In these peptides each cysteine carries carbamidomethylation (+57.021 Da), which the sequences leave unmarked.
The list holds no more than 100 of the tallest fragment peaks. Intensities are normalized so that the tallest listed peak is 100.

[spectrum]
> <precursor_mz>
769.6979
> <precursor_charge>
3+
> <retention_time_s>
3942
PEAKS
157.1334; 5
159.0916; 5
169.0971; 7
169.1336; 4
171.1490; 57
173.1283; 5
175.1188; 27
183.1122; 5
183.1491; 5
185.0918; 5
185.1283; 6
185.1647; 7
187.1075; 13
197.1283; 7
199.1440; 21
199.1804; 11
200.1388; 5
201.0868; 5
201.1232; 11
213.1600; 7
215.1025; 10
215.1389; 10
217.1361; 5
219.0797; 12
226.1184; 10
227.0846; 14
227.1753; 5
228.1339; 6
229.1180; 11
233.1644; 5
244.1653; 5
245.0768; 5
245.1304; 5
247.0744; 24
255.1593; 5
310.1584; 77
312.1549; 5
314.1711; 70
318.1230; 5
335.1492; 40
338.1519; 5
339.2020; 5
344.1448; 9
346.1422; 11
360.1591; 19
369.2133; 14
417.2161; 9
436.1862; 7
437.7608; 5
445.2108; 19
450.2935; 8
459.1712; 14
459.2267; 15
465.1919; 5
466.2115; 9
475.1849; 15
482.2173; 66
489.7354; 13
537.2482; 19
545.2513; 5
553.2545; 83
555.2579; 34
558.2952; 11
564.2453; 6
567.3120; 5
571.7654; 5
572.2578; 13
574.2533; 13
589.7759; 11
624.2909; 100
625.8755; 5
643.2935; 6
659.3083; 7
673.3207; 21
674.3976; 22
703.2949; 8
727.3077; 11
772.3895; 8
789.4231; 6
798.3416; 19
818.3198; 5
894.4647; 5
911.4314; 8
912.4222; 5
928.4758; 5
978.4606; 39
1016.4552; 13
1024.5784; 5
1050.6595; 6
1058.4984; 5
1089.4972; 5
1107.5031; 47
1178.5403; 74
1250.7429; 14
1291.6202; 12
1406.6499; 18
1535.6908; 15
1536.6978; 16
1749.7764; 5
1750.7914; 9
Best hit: VVDMIDVEDIAEK[+226.0776]AAFCR
Estimated probability: 0.90
Other possibilities: none
Elemental formula: C99H159N25O32S3
Calculated monoisotopic mass: 2306.0745 Da
Explained intensity: 70%
Protein match: CDGSH iron-sulfur domain protein (Cisd, Q9VAM6)
Species: Drosophila melanogaster
Measured neutral mass: 2306.072 Da
Stretches of unproven order: none
Peak assignments: 175.1188 y1+, 335.1492 y2+, 482.2173 y3+, 553.2545 y4+, 624.2909 y5+, 978.4606 y6+, 489.7354 y6++, 1107.5031 y7+, 1178.5403 y8+, 589.7759 y8++, 1291.6202 y9+, 1406.6499 y10+, 1535.6908 y11+, 1749.7764 y13+, 199.1440 b2+, 314.1711 b3+, 445.2108 b4+, 558.2952 b5+, 673.3207 b6+, 772.3895 b7+, 1016.4552 b9+, 318.1230 y2-NH3+, 465.1919 y3-NH3+, 1089.4972 y7-H2O+, 545.2513 y7-H2O++, 171.1490 a2+, 417.2161 a4+, 157.1334 internal IA-CO, 185.1283 internal IA, 187.1075 internal VD-CO, 201.0868 internal AE, 201.1232 internal ID-CO, 215.1025 internal VD, 217.1361 internal MI-CO, 219.0797 internal DM-CO, 229.1180 internal ID, 245.0768 internal ED, 245.1304 internal MI, 247.0744 internal DM, 344.1448 internal DVE, 346.1422 internal VDM, 360.1591 internal DMI, 459.1712 internal DVED, 459.2267 internal VDMI, 475.1849 internal DMID, 537.2482 internal AEK[+226.0776]-H2O, 555.2579 internal AEK[+226.0776], 1536.6978 y11+ M+1, 1750.7914 y13+ M+1

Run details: Derived from Drosophila melanogaster. Sample details: material: ovary; genotype: transgenic Zucchini-TurboID; treatment: bait: Zucchini-TurboID; extract: streptavidin-enriched biotinylated peptides. Proteolytic enzyme: trypsin. For these measurements the instrument was Orbitrap Eclipse and fragmentation was done by HCD.